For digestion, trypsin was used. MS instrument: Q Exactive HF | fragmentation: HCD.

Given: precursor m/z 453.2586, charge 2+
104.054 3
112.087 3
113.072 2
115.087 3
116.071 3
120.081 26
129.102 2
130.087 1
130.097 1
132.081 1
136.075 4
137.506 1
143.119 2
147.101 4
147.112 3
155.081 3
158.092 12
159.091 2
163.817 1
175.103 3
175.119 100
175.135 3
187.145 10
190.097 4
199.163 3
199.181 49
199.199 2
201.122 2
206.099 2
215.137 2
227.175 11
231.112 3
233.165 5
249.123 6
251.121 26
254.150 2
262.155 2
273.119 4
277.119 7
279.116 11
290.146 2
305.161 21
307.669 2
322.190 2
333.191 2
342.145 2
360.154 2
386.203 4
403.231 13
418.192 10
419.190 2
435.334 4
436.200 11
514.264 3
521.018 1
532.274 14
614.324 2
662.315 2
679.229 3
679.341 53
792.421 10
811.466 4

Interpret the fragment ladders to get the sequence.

Since the precursor at m/z 453.2586 has charge 2+, its neutral mass is 904.503 Da.

y ions in order from the C-terminus, measured from water plus a proton (19.018):
y1 175.119: +156.101 = R
y2 290.146: +115.027 = D
y3 403.231: +113.085 = L/I
y4 532.274: +129.043 = E
y5 679.341: +147.067 = F
y6 792.421: +113.080 = L/I
MH+ - last y ion: 113.09 = L/I

The peptide assignment is LLFELDR, for which the calculated mass is 904.502 Da. The mass differences alone cannot distinguish L from I.

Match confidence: secure, 99%
Assignments:
112.087	imm(R-17)
120.081	imm(F)
158.092	y1-17
175.119	y1
199.181	a2
227.175	b2
249.123	int. FE-28
273.119	y2-17
277.119	int. FE
290.146	y2
386.203	y3-17
403.231	y3
514.264	y4-18
532.274	y4
662.315	y5-17
679.341	y5
792.421	y6